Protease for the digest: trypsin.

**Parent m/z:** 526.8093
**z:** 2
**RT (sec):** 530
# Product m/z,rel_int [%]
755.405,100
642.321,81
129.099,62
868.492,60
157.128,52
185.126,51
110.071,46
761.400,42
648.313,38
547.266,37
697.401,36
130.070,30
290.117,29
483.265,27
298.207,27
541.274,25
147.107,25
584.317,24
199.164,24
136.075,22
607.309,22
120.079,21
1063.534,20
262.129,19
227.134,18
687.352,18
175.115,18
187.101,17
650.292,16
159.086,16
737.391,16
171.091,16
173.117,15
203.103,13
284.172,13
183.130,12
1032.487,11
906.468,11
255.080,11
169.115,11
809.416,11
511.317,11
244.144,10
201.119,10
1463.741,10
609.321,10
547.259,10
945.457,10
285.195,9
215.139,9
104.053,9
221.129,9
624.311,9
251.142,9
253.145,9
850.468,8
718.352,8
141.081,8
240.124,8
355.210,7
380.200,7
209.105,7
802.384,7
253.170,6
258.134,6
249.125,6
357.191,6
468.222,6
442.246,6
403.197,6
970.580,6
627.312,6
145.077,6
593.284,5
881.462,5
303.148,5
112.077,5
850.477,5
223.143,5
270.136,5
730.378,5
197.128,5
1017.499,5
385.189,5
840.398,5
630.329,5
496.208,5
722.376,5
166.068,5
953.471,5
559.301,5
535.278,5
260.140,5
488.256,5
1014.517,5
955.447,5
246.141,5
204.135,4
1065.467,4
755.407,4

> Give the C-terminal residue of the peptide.
K, that is, lysine.

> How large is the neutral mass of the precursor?
Result 1051.604 Da; calc: (m/z − 1.00728) × 2.

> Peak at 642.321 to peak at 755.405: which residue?
Gap of 113.084 observed, consistent with residue mass 113.084 for leucine or isoleucine (L/I).

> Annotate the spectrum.
m/z 755.405: y7
m/z 642.321: y6
m/z 868.492: y8
m/z 185.126: b2
m/z 110.071: Imm-H
m/z 541.274: y5
m/z 737.391: y7-H2O
m/z 284.172: y2
m/z 624.311: y6-H2O
m/z 355.210: y3
m/z 850.477: y8-H2O

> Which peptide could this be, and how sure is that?
ALILTGEAHK (0.99)

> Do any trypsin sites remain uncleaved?
No site was missed.

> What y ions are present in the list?
y2, y3, y5, y6, y7 and y8.

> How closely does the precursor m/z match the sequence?
The computed m/z is 526.8086; the error is therefore +1.4 ppm.

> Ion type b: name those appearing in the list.
b2.